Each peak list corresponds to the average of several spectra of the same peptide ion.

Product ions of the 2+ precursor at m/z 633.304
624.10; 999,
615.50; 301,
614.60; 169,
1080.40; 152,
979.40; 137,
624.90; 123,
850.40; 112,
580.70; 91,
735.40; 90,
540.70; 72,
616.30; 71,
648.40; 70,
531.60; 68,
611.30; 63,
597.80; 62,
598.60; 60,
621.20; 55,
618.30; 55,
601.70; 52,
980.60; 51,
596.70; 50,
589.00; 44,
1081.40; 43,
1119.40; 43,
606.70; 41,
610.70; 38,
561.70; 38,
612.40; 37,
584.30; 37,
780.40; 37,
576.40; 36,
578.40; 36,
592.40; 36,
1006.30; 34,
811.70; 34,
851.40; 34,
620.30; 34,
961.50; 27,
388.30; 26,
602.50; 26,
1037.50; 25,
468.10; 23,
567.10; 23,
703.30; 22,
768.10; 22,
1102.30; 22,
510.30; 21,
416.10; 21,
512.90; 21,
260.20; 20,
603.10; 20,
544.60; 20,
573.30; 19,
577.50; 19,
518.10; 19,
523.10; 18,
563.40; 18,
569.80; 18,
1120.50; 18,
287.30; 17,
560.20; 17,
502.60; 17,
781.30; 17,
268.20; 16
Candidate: NATEDSPYQIK, 99%
Modified residues: none
Chemical formula: C54H84N14O21
Calculated monoisotopic mass: 1264.5935 Da
Explained intensity: 47%
Bond coverage: 7 of 10
Source protein: Uncharacterized J domain-containing protein C63.03 (SPCC63.03, Q9Y7T0)
Protein positions: 368-378
Protein's organism: Schizosaccharomyces pombe
Peak assignments:
260.20,y(2)
416.10,b(4)
618.30,b(6)
624.10,precursor-H2O++
648.40,y(5)
735.40,y(6)
850.40,y(7)
851.40,y(7) 13C
961.50,y(8)-H2O
979.40,y(8)
980.60,y(8) 13C
1006.30,b(9)
1080.40,y(9)
1081.40,y(9) 13C
1119.40,b(10)
1120.50,b(10) 13C

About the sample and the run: The sample is from Schizosaccharomyces pombe. The method of fragmentation was CID. Fragment masses are of low resolution, good to about 0.5 m/z.